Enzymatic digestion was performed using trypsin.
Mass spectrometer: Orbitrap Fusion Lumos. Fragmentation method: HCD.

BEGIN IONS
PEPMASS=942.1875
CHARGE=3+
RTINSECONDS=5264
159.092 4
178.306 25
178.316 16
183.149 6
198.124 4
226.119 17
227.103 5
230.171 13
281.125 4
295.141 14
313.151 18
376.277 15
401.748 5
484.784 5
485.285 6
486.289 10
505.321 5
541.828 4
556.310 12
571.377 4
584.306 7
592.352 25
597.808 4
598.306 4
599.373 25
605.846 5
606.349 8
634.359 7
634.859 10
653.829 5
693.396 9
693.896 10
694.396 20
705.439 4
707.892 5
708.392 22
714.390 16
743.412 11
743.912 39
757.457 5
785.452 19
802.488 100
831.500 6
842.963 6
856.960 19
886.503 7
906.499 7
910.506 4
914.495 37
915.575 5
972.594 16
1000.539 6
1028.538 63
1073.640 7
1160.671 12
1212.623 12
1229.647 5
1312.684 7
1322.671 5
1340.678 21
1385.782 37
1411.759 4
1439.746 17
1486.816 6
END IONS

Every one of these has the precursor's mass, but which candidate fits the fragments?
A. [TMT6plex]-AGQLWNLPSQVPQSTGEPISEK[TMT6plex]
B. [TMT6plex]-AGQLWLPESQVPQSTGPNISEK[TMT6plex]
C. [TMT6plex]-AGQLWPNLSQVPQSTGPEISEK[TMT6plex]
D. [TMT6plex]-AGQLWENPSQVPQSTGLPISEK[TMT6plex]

D. For the b and y ions, the match counts are 9 for A, 8 for B, 7 for C and 20 for D.

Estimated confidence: very likely, 90%
Fragment annotation: 159.092 W immonium | 198.124 internal PQ-CO | 226.119 internal PQ | 230.171 cleaved tag | 295.141 internal PSQ-H2O | 313.151 internal PSQ | 376.277 y1 | 401.748 y5²⁺ | 486.289 b3 | 505.321 y2 | 571.377 a4 | 584.306 internal PQSTGL | 592.352 y3 | 599.373 b4 | 693.396 y11²⁺ | 693.896 y11²⁺ 13C | 705.439 y4 | 757.457 a5 | 785.452 b5 | 802.488 y5 | 886.503 a6 | 914.495 b6 | 915.575 y6 | 972.594 y7 | 1000.539 a7 | 1028.538 b7 | 1073.640 y8 | 1160.671 y9 | 1212.623 b9 | 1312.684 a10 | 1322.671 b10-H2O | 1340.678 b10 | 1385.782 y11 | 1411.759 a11 | 1439.746 b11